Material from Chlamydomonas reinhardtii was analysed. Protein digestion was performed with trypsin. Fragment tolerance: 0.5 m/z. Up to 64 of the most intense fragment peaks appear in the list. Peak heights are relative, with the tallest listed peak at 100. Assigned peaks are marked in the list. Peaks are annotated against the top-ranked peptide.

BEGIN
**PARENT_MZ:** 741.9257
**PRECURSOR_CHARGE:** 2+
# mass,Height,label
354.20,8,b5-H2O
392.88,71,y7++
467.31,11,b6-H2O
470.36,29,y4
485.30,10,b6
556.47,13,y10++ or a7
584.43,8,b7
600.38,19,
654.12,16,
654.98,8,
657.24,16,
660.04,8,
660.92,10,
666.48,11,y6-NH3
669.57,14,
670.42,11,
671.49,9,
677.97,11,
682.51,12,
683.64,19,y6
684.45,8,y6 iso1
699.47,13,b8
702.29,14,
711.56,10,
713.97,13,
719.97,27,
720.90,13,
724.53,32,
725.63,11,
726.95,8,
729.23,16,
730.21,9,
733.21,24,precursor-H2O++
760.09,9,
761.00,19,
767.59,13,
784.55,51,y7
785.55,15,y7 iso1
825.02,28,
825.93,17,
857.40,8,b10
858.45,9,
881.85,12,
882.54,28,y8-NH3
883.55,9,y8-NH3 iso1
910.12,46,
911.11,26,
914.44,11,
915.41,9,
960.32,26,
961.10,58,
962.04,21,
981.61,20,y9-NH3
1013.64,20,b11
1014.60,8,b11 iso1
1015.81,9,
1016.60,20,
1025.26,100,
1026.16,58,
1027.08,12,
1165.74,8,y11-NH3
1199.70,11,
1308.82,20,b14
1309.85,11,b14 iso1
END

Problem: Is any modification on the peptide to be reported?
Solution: The answer is no.

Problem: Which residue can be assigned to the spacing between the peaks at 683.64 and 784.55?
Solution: Between the peaks lies a gap of 100.91, matching threonine (T), for which the residue mass is 101.05.

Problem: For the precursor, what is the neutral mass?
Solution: Mass (neutral) 1481.837 Da, computed as (m/z − 1.00728) × 2.

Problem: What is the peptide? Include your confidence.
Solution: SGGVALVDTGRPVVR 99%